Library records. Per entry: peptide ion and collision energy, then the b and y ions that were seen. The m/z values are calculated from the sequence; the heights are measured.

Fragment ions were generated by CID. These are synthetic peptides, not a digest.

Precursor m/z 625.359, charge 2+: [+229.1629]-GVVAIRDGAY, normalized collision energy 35
470.793/100.0 (b7++)
669.450/54.0 (b5)
556.366/51.0 (b4)
864.457/48.0 (y8)
534.822/38.0 (b9++)
485.328/32.0 (b3)
386.260/31.0 (b2)
413.279/29.0 (b6++)
765.389/26.0 (y7)
287.192/18.0 (b1)
963.526/16.0 (y9)
499.303/10.0 (b8++)
694.352/10.0 (y6)
581.268/9.0 (y5)
253.118/4.0 (y2)
383.198/3.0 (y7++)
425.167/3.0 (y4)
182.081/2.0 (y1)
432.732/2.0 (y8++)
1068.636/2.0 (b9)
310.140/1.0 (y3)
997.599/1.0 (b8)

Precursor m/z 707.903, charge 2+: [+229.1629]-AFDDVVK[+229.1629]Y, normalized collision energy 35
617.366/100.0 (b7++)
678.330/51.0 (b4)
563.303/48.0 (b3)
737.476/40.0 (y4)
852.503/38.0 (y5)
539.339/20.0 (y2)
777.398/12.0 (b5)
876.466/12.0 (b6)
301.207/11.0 (b1)
638.407/11.0 (y3)
1114.598/11.0 (y7)
967.530/8.0 (y6)
448.276/7.0 (b2)
484.269/1.0 (y6++)

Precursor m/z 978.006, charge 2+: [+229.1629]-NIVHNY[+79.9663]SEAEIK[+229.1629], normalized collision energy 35
905.514/100.0 (y6)
556.366/65.0 (b3)
376.276/64.0 (y1)
1399.646/55.0 (y9)
457.297/53.0 (b2)
693.424/42.0 (b4)
1579.735/40.0 (b11)
1262.587/36.0 (y8)
489.360/35.0 (y2)
1498.714/33.0 (y10)
689.440/32.0 (y4)
1466.651/32.0 (b10)
344.213/31.0 (b1)
807.467/27.0 (b5)
1266.572/23.0 (b8)
1148.544/18.0 (y7)
1050.497/17.0 (b6)
618.402/13.0 (y3)
818.482/12.0 (y5)
1337.609/12.0 (b9)
806.403/9.0 (y11++)
1611.798/9.0 (y11)
733.829/8.0 (b10++)
700.326/7.0 (y9++)
749.861/5.0 (y10++)
525.752/4.0 (b6++)
669.308/4.0 (b9++)
1137.529/4.0 (b7)
574.776/3.0 (y7++)
633.789/3.0 (b8++)
790.371/2.0 (b11++)
569.268/1.0 (b7++)

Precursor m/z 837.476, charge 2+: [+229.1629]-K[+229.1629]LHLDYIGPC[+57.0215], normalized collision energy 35
533.345/100.0 (b5++)
614.876/92.0 (b6++)
671.418/65.0 (b7++)
699.929/44.0 (b8++)
1065.682/39.0 (b5)
748.456/36.0 (b9++)
700.512/35.0 (b2)
1341.829/22.0 (b7)
1398.851/19.0 (b8)
587.428/18.0 (b1)
333.123/15.0 (y3)
1228.745/15.0 (b6)
276.101/13.0 (y2)
950.655/11.0 (b4)
974.440/11.0 (y8)
724.297/9.0 (y6)
544.266/8.0 (y9++)
609.270/8.0 (y5)
487.724/7.0 (y8++)
1087.524/7.0 (y9)
446.207/4.0 (y4)

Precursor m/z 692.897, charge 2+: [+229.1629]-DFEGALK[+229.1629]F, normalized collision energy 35
610.358/100.0 (b7++)
764.487/73.0 (y5)
621.308/66.0 (b3)
345.197/46.0 (b1)
1040.598/42.0 (y7)
523.344/35.0 (y2)
749.367/30.0 (b5)
862.451/29.0 (b6)
636.428/24.0 (y3)
893.529/24.0 (y6)
492.266/18.0 (b2)
678.330/14.0 (b4)
707.465/9.0 (y4)

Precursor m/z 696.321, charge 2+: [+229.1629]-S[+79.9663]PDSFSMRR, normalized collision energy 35
609.248/100.0 (b3)
783.393/99.0 (y6)
995.473/19.0 (y8)
397.169/16.0 (b1)
1217.522/10.0 (b8)
549.293/4.0 (y4)
462.261/3.0 (y3)
498.240/3.0 (y8++)
930.381/2.0 (b6)
331.220/1.0 (y2)
843.349/1.0 (b5)
898.420/1.0 (y7)

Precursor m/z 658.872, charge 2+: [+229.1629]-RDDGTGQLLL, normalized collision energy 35
593.325/100.0 (b9++)
536.783/80.0 (b8++)
480.241/44.0 (b7++)
616.325/26.0 (b3)
959.474/9.0 (b7)
1072.558/9.0 (b8)
501.298/7.0 (b2)
701.419/4.0 (y7)
386.271/3.0 (b1)
245.186/2.0 (y2)
416.212/2.0 (b6++)
543.350/2.0 (y5)
774.394/2.0 (b5)
831.416/2.0 (b6)
816.446/1.0 (y8)

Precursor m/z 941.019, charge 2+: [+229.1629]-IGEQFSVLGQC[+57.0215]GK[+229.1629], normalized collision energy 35
891.492/100.0 (y6)
778.408/78.0 (y5)
990.560/58.0 (y7)
1103.630/49.0 (b8)
1077.592/46.0 (y8)
1538.783/31.0 (y12)
804.445/30.0 (b5)
1224.661/30.0 (y9)
657.377/28.0 (b4)
529.318/27.0 (b3)
593.328/25.0 (y3)
1352.719/24.0 (y10)
1288.710/20.0 (b10)
1160.651/13.0 (b9)
721.386/10.0 (y4)
343.254/8.0 (b1)
433.297/8.0 (y2)
1448.740/7.0 (b11)
1481.762/6.0 (y11)
376.276/5.0 (y1)
400.276/5.0 (b2)
1505.762/5.0 (b12)

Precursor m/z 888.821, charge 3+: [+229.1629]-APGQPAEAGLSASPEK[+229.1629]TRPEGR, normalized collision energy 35
1182.627/100.0 (y21++)
1041.561/22.0 (y18++)
1217.161/22.0 (b20++)
301.207/11.0 (b1)
583.340/11.0 (b4)
1104.113/11.0 (b18++)
1105.590/9.0 (y19++)
536.825/7.0 (y7++)
1245.671/7.0 (b21++)
857.476/6.0 (y14++)
458.236/5.0 (y4)
880.473/5.0 (b7)
1134.101/5.0 (y20++)
1152.639/5.0 (b19++)
892.994/4.0 (y15++)
649.873/3.0 (y9++)
455.282/2.0 (b3)
693.389/2.0 (y10++)
728.907/2.0 (y11++)
751.430/2.0 (b6)
772.423/2.0 (y12++)
951.510/2.0 (b8)
957.516/2.0 (y16++)
1008.531/2.0 (b9)
1208.647/2.0 (b11)
1592.812/2.0 (b15)
975.538/1.0 (b16++)
993.034/1.0 (y17++)
1072.642/1.0 (y7)
1121.615/1.0 (b10)
1366.716/1.0 (b13)

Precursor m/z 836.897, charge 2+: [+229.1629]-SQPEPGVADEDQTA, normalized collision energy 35
671.356/100.0 (b4)
1002.437/69.0 (y10)
924.499/41.0 (b7)
749.295/27.0 (y7)
445.261/19.0 (b2)
995.536/19.0 (b8)
1228.533/13.0 (y12)
678.258/11.0 (y6)
1239.605/6.0 (b10)
1110.563/4.0 (b9)
1356.591/4.0 (y13)
317.202/3.0 (b1)
1354.632/3.0 (b11)
434.188/2.0 (y4)
563.231/2.0 (y5)
1482.691/2.0 (b12)
825.430/1.0 (b6)

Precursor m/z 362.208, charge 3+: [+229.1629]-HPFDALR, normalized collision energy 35
474.267/100.0 (y4)
367.229/95.0 (b1)
621.336/38.0 (y5)
175.119/13.0 (y1)
306.179/7.0 (b3++)
399.211/5.0 (b5++)
184.118/4.0 (b1++)
288.203/4.0 (y2)
232.645/2.0 (b2++)
455.753/2.0 (b6++)
464.282/2.0 (b2)
718.388/2.0 (y6)

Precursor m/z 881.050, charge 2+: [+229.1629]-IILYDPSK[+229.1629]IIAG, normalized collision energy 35
847.513/100.0 (b5)
914.587/87.0 (y7)
808.015/74.0 (b10++)
843.534/55.0 (b11++)
751.473/49.0 (b9++)
694.931/24.0 (b8++)
569.422/19.0 (b3)
1192.677/16.0 (y9)
343.254/15.0 (b1)
1029.614/15.0 (y8)
456.338/14.0 (b2)
732.486/13.0 (b4)
1418.846/13.0 (y11)
1305.762/10.0 (y10)
457.797/4.0 (y7++)
730.502/3.0 (y5)
817.534/3.0 (y6)
1031.597/1.0 (b7)